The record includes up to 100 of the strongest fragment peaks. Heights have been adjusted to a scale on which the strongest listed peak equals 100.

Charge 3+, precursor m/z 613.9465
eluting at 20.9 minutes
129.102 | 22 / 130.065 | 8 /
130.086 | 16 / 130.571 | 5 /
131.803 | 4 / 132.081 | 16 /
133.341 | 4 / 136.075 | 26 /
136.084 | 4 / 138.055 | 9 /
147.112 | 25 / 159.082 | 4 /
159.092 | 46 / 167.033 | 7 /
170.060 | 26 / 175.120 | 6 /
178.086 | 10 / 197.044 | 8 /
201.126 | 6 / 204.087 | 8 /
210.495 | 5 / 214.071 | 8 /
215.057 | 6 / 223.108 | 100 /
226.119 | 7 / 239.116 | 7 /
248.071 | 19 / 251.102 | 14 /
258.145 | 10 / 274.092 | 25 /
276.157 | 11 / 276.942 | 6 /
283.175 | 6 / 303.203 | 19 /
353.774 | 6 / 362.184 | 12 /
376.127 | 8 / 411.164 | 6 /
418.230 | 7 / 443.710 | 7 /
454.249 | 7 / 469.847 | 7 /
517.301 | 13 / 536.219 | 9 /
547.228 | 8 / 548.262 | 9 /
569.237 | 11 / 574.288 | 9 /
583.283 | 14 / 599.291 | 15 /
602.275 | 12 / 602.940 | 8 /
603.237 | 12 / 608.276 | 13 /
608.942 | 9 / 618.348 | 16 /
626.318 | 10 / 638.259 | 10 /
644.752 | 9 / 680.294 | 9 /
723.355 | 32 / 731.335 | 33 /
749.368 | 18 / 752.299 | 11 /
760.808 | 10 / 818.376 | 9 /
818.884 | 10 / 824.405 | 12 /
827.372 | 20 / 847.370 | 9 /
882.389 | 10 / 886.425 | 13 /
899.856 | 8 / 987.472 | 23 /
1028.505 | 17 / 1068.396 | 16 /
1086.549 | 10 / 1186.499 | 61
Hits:
  WGSTNEHGSEHTVDGVK (high)
Modified residues: none | Chemical formula: C77H114N24O29 | Share of listed intensity explained: 28% | Bonds covered: 8 of 16 | Protein: Carbonic anhydrase 1 (CA1, P00915) | Location: 98-114 | Protein's organism: Homo sapiens | Observed mass: 1838.818 Da | Specificity: one end was not made by the enzyme | Order taken from the database: G2-E6, G8-H11, G15-V16
Annotated peaks: 147.112 (y1); 303.203 (y3); 418.230 (y4); 517.301 (y5); 618.348 (y6); 1028.505 (y10); 583.283 (y11++); 827.372 (y16++); 847.370 (b16++); 129.102 (y1-H2O); 130.086 (y1-NH3); 818.376 (y16-H2O++); 1068.396 (b10-NH3); 603.237 (b11-NH3++); 760.808 (b14-NH3++); 608.276 (prec-NH3+++); 411.164 (EHGS internal); 159.092 (immonium W); 818.884 (y16-H2O++ isotope)

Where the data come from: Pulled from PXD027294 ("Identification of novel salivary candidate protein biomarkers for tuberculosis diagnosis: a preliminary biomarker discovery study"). Species: Homo sapiens. Experimental condition: material: saliva. The peptides come from proteins digested with trypsin. Instrument: Q Exactive (fragmentation by HCD).